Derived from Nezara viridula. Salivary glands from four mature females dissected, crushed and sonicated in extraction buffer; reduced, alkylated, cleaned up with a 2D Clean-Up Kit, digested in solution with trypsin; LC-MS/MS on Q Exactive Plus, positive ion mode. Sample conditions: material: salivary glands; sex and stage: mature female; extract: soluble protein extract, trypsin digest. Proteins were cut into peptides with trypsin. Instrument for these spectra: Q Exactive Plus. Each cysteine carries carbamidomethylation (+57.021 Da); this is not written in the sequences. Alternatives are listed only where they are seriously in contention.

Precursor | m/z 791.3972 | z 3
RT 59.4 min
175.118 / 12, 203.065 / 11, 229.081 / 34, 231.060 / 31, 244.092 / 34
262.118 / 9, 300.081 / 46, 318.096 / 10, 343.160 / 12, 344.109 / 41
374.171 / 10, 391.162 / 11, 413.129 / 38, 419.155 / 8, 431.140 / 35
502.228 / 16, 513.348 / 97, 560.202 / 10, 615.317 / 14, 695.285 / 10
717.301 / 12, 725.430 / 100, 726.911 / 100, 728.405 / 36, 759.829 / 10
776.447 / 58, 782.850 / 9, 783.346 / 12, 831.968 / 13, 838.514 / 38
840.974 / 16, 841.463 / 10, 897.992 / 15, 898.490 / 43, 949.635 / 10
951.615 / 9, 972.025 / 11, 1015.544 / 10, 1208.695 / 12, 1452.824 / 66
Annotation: 175.118 y1, 513.348 y4, 725.430 y6, 838.514 y7, 1208.695 y10, 1452.824 y12, 726.911 y12^2, 776.447 y13^2, 840.974 y14^2, 897.992 y15^2, 229.081 b2, 344.109 b3, 431.140 b4, 831.968 y14-H2O^2, 413.129 b4-H2O, 560.202 b5-H2O, 203.065 internal DS, 231.060 internal DD, 244.092 internal NE, 262.118 internal FN, 343.160 internal NEV, 374.171 internal PFE, 391.162 internal FNE, 502.228 internal PFEQ, 615.317 internal PFEQL
Best candidate: [Acetyl]-ADDSFNEVPFEQLLPDPIKR - high
Formula: C107H162N26O35 | Matched intensity: 77% | Source protein: Nucleosome assembly protein 1-like 4 (NEZAVI_LOCUS3633, A0A9P0EA57) | Position in protein: 2-21 | Species: Nezara viridula | Neutral mass: 2371.170 Da | Residues the ladder does not order: A1-D2, P9-F10, E11-L13, P15-D16, P17-K19